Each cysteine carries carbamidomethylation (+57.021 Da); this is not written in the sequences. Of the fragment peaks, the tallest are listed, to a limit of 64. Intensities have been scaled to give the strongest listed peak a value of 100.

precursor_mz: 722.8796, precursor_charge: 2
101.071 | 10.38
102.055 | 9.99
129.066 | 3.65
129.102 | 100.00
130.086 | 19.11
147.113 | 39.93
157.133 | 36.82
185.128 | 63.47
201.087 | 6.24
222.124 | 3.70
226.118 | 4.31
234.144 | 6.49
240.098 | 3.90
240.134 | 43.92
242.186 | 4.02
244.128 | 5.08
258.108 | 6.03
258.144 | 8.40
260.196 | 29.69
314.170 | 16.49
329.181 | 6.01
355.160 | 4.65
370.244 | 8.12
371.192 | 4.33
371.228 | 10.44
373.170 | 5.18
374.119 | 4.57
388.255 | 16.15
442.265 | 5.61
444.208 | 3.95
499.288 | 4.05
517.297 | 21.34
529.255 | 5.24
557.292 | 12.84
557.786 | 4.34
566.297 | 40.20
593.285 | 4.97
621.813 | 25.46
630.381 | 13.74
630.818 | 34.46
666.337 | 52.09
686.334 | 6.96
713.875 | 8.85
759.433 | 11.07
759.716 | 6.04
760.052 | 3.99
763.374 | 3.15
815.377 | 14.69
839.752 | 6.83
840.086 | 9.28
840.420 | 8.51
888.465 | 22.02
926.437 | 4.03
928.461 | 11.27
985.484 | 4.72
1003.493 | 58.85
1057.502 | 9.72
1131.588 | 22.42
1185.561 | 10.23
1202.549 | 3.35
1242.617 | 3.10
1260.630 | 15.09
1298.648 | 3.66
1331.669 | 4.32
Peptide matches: {"IAEKDEEIEQLK": "firm, 99%"}
Mods: none; Error: -0.7 ppm; Cleavages seen: 11 of 11; Taxon: Homo sapiens; Neutral mass: 1443.745 Da
Annotated peaks:
101.071 | 10.38 (Q immonium)
102.055 | 9.99 (E immonium)
129.066 | 3.65 (unassigned)
129.102 | 100.00 (y1-H2O)
130.086 | 19.11 (y1-NH3)
147.113 | 39.93 (y1)
157.133 | 36.82 (a2)
185.128 | 63.47 (b2)
201.087 | 6.24 (internal AE)
222.124 | 3.70 (unassigned)
226.118 | 4.31 (unassigned)
234.144 | 6.49 (unassigned)
240.098 | 3.90 (internal EQ-H2O)
240.134 | 43.92 (internal EK-H2O)
242.186 | 4.02 (y2-H2O)
244.128 | 5.08 (internal KD)
258.108 | 6.03 (internal EQ)
258.144 | 8.40 (internal EK)
260.196 | 29.69 (y2)
314.170 | 16.49 (b3)
329.181 | 6.01 (internal AEK)
355.160 | 4.65 (internal EKD-H2O)
370.244 | 8.12 (y3-H2O)
371.192 | 4.33 (internal IEQ)
371.228 | 10.44 (y3-NH3)
373.170 | 5.18 (internal EKD)
374.119 | 4.57 (internal DEE)
388.255 | 16.15 (y3)
442.265 | 5.61 (b4)
444.208 | 3.95 (internal AEKD)
499.288 | 4.05 (y4-H2O)
517.297 | 21.34 (y4)
529.255 | 5.24 (b9++)
557.292 | 12.84 (b5)
557.786 | 4.34 (y9-NH3++)
566.297 | 40.20 (y9++)
593.285 | 4.97 (b10++)
621.813 | 25.46 (y10-H2O++)
630.381 | 13.74 (y5)
630.818 | 34.46 (y10++)
666.337 | 52.09 (y11++)
686.334 | 6.96 (b6)
713.875 | 8.85 (precursor-H2O++)
759.433 | 11.07 (unassigned)
759.716 | 6.04 (unassigned)
760.052 | 3.99 (unassigned)
763.374 | 3.15 (unassigned)
815.377 | 14.69 (b7)
839.752 | 6.83 (unassigned)
840.086 | 9.28 (unassigned)
840.420 | 8.51 (unassigned)
888.465 | 22.02 (y7)
926.437 | 4.03 (unassigned)
928.461 | 11.27 (b8)
985.484 | 4.72 (y8-H2O)
1003.493 | 58.85 (y8)
1057.502 | 9.72 (b9)
1131.588 | 22.42 (y9)
1185.561 | 10.23 (b10)
1202.549 | 3.35 (unassigned)
1242.617 | 3.10 (y10-H2O)
1260.630 | 15.09 (y10)
1298.648 | 3.66 (b11)
1331.669 | 4.32 (y11)

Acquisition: Organism(s): Homo sapiens. Conditions of this sample: method: strong cation exchange fractionation; extract: strong cation exchange peptide fraction; fraction: SCX fraction 4. Protease used: trypsin. Precursors were fragmented using HCD.